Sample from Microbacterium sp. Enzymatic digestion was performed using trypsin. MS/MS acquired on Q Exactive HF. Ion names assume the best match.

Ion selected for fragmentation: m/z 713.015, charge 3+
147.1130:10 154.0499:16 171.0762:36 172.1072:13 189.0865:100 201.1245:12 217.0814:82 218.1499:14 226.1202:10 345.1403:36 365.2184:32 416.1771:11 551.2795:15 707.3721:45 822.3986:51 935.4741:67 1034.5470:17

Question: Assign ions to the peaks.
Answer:
147.1130 y1
218.1499 y2
365.2184 y3
551.2795 y5
707.3721 y7
822.3986 y8
935.4741 y9
1034.5470 y10
217.0814 b2
345.1403 b3
416.1771 b4
201.1245 y2-NH3
189.0865 a2

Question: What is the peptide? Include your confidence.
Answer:
  SEQAEDISDKVLDGVADFAK (near certain, 99%)

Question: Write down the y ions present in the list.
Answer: y1, y2, y3, y5, y7, y8, y9 and y10.

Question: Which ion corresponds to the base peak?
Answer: At m/z 189.0865: a2, corresponding to the first 2 residues (SE), charge 1+, minus CO.